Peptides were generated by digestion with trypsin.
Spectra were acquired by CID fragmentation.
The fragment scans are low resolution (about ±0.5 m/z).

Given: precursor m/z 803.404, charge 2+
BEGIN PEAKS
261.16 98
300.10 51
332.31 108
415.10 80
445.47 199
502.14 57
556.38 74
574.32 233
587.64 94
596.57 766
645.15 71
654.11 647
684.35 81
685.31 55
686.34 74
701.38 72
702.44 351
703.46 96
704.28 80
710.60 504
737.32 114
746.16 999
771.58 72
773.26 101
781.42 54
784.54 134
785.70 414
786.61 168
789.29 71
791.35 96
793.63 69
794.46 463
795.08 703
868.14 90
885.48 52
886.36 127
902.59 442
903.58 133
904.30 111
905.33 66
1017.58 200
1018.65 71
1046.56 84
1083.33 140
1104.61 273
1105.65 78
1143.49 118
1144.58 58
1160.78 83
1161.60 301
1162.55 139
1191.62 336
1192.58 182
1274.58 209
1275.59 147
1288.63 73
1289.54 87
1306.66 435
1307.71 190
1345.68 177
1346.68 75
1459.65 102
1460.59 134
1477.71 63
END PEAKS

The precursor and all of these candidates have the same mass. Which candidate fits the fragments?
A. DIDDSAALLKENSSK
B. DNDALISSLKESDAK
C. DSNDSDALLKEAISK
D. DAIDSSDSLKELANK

Best fit: D

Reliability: 99%
Ion assignments: 261.16 = y2, 300.10 = b3, 332.31 = y3, 415.10 = b4, 445.47 = y4, 502.14 = b5, 556.38 = y5-H2O, 574.32 = y5, 596.57 = y11 2+, 654.11 = y12 2+, 684.35 = y6-H2O, 686.34 = b7-H2O, 701.38 = y13-H2O 2+, 702.44 = y6, 703.46 = y6 M+1, 704.28 = b7, 710.60 = y13 2+, 746.16 = y14 2+, 773.26 = b8-H2O, 791.35 = b8, 794.46 = prec-H2O 2+, 885.48 = y8-NH3, 886.36 = b9-H2O, 902.59 = y8, 903.58 = y8 M+1, 904.30 = b9, 905.33 = b9 M+1, 1017.58 = y9, 1018.65 = y9 M+1, 1104.61 = y10, 1105.65 = y10 M+1, 1143.49 = b11-H2O, 1161.60 = b11, 1162.55 = b11 M+1, 1191.62 = y11, 1192.58 = y11 M+1, 1274.58 = b12, 1275.59 = b12 M+1, 1288.63 = y12-H2O, 1306.66 = y12, 1307.71 = y12 M+1, 1345.68 = b13, 1346.68 = b13 M+1, 1459.65 = b14